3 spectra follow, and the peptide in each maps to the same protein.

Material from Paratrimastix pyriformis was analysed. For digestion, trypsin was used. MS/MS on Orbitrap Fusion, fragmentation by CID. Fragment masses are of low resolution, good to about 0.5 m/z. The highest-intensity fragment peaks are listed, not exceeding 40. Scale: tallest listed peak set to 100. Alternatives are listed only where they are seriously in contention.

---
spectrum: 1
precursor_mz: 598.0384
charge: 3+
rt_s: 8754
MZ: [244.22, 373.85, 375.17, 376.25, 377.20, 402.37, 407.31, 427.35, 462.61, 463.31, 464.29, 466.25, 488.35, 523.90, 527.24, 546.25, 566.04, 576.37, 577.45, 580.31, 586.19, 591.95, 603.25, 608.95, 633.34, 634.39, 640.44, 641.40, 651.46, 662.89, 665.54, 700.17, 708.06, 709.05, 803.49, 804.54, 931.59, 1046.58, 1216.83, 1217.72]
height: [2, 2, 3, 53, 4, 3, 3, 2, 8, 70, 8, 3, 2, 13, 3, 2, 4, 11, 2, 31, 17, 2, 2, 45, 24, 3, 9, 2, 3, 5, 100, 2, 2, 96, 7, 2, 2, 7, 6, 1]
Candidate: [TMT6plex]-LIALYQDLGISK[TMT6plex]
Estimated confidence: firm
Fragment ions:
m/z 376.25: y1
m/z 463.31: y2
m/z 576.37: y3
m/z 373.85: y5++
m/z 527.24: b3
m/z 640.44: b4
m/z 803.49: b5
m/z 402.37: b5++
m/z 931.59: b6
m/z 466.25: b6++
m/z 1046.58: b7
m/z 523.90: b7++
m/z 580.31: b8++
m/z 1216.83: b9
m/z 608.95: b9++
m/z 665.54: b10++
m/z 709.05: b11++
m/z 633.34: y4 or y9++
m/z 377.20: y1 isotope
m/z 464.29: y2 isotope
m/z 577.45: y3 isotope
m/z 641.40: b4 isotope
m/z 804.54: b5 isotope
m/z 1217.72: b9 isotope

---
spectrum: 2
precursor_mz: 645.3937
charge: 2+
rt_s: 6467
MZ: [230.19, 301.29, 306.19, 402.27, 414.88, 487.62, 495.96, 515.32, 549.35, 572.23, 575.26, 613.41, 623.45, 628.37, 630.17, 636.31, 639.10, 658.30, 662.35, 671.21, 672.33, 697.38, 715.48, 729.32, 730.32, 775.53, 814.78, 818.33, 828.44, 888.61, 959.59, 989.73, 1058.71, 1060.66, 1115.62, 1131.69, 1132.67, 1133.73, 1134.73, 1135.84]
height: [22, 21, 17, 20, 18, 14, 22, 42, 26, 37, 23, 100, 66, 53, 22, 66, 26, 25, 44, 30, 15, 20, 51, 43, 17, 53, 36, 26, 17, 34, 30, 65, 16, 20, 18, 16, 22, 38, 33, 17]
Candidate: [TMT6plex]-ATLISPFVGR
Estimated confidence: firm
Fragment ions:
m/z 575.26: y5
m/z 662.35: y6
m/z 775.53: y7
m/z 888.61: y8
m/z 989.73: y9
m/z 301.29: b1
m/z 402.27: b2
m/z 515.32: b3
m/z 628.37: b4
m/z 715.48: b5
m/z 959.59: b7
m/z 1058.71: b8
m/z 1115.62: b9
m/z 697.38: b5-H2O
m/z 636.31: prec-H2O++

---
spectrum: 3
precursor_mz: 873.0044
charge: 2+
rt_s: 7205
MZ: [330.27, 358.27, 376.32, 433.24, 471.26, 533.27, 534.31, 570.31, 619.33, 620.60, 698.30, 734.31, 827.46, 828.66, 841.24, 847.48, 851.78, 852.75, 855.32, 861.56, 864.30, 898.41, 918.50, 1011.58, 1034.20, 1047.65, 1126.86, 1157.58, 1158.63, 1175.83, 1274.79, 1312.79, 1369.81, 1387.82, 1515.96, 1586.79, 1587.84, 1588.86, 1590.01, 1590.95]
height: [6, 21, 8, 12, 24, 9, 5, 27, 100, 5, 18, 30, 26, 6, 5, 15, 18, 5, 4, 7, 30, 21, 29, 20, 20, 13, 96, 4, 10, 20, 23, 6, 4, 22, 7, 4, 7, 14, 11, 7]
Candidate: [TMT6plex]-QLVQEAIDWGK[TMT6plex]
Estimated confidence: firm
Fragment ions:
m/z 376.32: y1
m/z 433.24: y2
m/z 619.33: y3
m/z 734.31: y4
m/z 847.48: y5
m/z 918.50: y6
m/z 1047.65: y7
m/z 1175.83: y8
m/z 1274.79: y9
m/z 1387.82: y10
m/z 358.27: b1
m/z 471.26: b2
m/z 570.31: b3
m/z 698.30: b4
m/z 827.46: b5
m/z 898.41: b6
m/z 1011.58: b7
m/z 1126.86: b8
m/z 1312.79: b9
m/z 1157.58: y8-H2O
m/z 1158.63: y8-NH3
m/z 330.27: a1
m/z 864.30: prec-H2O++

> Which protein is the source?
Transaldolase (PAPYR_925, A0ABQ8UW30).

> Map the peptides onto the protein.
QLVQEAIDWGK (540-550), LIALYQDLGISK (606-617), ATLISPFVGR (663-672).

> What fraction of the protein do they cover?
33 of the 812 residues, or 4%.